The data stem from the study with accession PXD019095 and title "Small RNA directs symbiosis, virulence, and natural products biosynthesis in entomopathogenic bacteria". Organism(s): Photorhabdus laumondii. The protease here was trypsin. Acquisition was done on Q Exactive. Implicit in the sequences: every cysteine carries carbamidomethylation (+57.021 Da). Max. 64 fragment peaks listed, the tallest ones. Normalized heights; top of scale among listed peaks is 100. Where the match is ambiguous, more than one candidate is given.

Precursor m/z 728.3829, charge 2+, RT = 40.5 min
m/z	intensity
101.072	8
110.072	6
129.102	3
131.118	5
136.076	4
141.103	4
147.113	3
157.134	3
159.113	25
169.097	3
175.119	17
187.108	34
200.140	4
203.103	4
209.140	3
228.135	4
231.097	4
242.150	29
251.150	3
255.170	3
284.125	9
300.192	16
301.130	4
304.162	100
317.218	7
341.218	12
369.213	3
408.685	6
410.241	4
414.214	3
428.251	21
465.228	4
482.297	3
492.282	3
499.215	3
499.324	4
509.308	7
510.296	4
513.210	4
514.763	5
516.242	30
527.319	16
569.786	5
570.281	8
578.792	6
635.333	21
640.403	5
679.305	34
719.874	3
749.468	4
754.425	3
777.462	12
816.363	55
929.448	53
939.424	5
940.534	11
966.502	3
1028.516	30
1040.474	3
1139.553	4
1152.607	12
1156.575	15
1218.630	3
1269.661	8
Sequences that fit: {"SVLQVLHYPDER": 0.99}
Modifications: none | Elemental formula: C65H102N18O20 | Theoretical neutral mass: 1454.7518 Da | Matched intensity: 90% | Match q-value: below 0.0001 | Protein: Peptide deformylase (def, Q7MYI2) | Organism: Photorhabdus laumondii | Observed mass: 1454.751 Da | Residues whose order the peaks leave open: S1-V2, P9-D10
Peak identities:
imm. Q 101.072
imm. H 110.072
imm. Y 136.076
a2 159.113
b2-18 169.097
y1 175.119
b2 187.108
int(QV-28) 200.140
int(QV) 228.135
int(LQ) 242.150
int(LH) 251.150
b3 300.192
int(HY) 301.130
y2 304.162
int(VLQ) 341.218
y6(2+) 408.685
b4-18 410.241
int(LHY) 414.214
b4 428.251
y7(2+) 465.228
y4-17 499.215
a5 499.324
b5-18 509.308
b5-17 510.296
int(HYPD) 513.210
y8(2+) 514.763
y4 516.242
b5 527.319
y9-18(2+) 569.786
y9-17(2+) 570.281
y9(2+) 578.792
y10(2+) 635.333
b6 640.403
y5 679.305
precursor-17(2+) 719.874
a7 749.468
b7 777.462
y6 816.363
y7 929.448
b8 940.534
y8 1028.516
y9-17 1139.553
b10 1152.607
y9 1156.575
y10 1269.661